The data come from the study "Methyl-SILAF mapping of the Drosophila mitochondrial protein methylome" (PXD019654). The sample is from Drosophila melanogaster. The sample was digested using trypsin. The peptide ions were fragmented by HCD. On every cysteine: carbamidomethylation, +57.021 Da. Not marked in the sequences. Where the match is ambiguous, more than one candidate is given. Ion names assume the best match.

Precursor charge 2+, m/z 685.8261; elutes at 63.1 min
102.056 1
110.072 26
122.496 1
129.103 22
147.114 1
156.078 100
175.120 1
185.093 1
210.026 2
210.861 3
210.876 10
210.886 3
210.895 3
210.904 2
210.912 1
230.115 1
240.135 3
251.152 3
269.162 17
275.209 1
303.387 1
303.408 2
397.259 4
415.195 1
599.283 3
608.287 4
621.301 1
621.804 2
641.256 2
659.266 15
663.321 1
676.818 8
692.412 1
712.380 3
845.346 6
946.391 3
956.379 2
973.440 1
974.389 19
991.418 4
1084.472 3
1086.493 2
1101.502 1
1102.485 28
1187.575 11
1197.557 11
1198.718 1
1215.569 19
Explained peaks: 156.078: y1 | 269.162: y2 | 397.259: y3 | 712.380: y5 | 621.301: y9 2+ | 415.195: b3 | 659.266: b5 | 845.346: b6 | 974.389: b7 | 1102.485: b8 | 1215.569: b9 | 608.287: b9 2+ | 251.152: y2-H2O | 641.256: b5-H2O | 956.379: b7-H2O | 1084.472: b8-H2O | 1197.557: b9-H2O | 599.283: b9-H2O 2+ | 102.056: a1 | 946.391: a7 | 1187.575: a9 | 676.818: precursor-H2O 2+ | 110.072: imm(H) | 621.804: y9 2+ M+1
Proposed sequence: EEREDWEKIH, 0.99
Chemical formula: C59H87N17O21
Precursor mass error: +8.3 ppm
Share of listed intensity explained: 80%
Cleavages seen: 7 of 9
Protein match: Cytochrome b-c1 complex subunit 7 (UQCR-14, Q9VXI6)
Protein's organism: Drosophila melanogaster
Observed mass: 1369.638 Da
Order not fixed by the main ion series: E2-R3, E4-D5